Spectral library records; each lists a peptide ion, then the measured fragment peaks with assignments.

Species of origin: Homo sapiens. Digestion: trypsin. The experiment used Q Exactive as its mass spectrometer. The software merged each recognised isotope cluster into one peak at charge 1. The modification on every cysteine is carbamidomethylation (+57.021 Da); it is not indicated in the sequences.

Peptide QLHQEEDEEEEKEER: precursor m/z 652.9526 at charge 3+
159.741 84
159.753 107
175.119 183 y1+
196.143 135
214.154 139 a2+
217.806 74
224.140 90 b2-H2O+
231.097 89
238.893 67
241.081 118
266.124 104 int HQ
272.639 78 y4-NH3++
304.160 368 y2+
336.670 94 y5-H2O++
340.185 71
359.028 99
362.181 109 b3-NH3+
379.206 114 b3+
400.719 81
401.187 112 y6-H2O++
406.908 72
431.690 95 b7-H2O++
433.203 299 y3+
474.717 102 y7++
530.234 162 y8-H2O++
539.236 115 y8++
561.299 164 y4+
641.272 100
641.612 131
646.650 87
646.951 546 prec-H2O+++
647.279 999 prec-NH3+++
690.339 368 y5+
780.822 170 y12-H2O++
819.382 351 y6+
858.353 344 y13++
862.377 84 b7-H2O+
948.436 103
974.867 81
1009.431 90 b8+
1561.618 582 y12-NH3+
1715.696 944 y13+
1940.813 859
1944.849 98
ID confidence: high, 99%